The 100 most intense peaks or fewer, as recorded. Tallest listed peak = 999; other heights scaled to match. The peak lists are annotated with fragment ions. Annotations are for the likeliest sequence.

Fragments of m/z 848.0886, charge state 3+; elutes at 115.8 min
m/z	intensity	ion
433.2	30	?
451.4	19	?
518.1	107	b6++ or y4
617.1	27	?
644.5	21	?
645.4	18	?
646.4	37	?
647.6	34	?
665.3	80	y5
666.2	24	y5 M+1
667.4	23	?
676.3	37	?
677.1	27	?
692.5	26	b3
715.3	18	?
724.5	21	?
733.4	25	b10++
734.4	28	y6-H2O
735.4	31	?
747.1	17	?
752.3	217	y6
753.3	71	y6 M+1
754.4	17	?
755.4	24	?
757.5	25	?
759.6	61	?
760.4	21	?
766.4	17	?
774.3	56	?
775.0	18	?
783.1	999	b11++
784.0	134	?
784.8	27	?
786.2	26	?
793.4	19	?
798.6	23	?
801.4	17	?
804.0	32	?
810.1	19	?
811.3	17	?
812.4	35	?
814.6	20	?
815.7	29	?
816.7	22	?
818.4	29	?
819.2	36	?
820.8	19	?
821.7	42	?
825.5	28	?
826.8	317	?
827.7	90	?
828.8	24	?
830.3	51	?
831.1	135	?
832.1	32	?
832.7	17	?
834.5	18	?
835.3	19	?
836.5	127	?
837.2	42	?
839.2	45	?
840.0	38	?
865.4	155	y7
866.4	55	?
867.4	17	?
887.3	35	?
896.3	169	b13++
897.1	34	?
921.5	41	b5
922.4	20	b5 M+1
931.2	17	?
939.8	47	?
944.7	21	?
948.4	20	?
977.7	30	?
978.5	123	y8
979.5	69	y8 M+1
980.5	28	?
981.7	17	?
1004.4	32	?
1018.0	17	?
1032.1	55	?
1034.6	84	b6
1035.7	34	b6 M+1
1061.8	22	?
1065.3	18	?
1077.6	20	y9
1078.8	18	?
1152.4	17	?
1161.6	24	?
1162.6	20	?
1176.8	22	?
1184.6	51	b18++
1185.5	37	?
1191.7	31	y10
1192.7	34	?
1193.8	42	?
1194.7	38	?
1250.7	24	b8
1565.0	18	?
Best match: [TMTpro]-QMQTQISETNVILSM[Oxidation]DNNR
Confidence: 99%
Alternative assignments: -
Mods: a TMTpro tag on the N-terminus and oxidation on M15
Elemental formula: C97[13C]7H177N29[15N]2O38S2
Theoretical neutral mass: 2541.2488 Da
Mass error: -1.9 ppm
Intensity explained: 46%
Bonds covered: 11 of 18
Protein match: Keratin, type II cytoskeletal 1 (KRT1, P04264)
Residues: 325-343
Taxon: Homo sapiens
Measured neutral mass: 2541.244 Da
Peptide ends: one end was not made by the enzyme
Stretches of unproven order: Q1-Q3, T4-Q5, S7-E8, M15-N18

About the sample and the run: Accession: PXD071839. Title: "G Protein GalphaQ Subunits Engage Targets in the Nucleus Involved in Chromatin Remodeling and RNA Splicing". Source organism: Homo sapiens. The sample: strain: HEK293A; material: cells; extract: streptavidin pulldown of biotinylated proteins; multiplexed conditions: Galphaq(Q209L)-TurboID, Galphaq(wild type)-TurboID, TurboID-CaaX control. The protein sample was treated with trypsin for digestion. Acquisition: CID on Orbitrap Fusion. Low-resolution MS/MS; allow 0.5 m/z on fragment masses.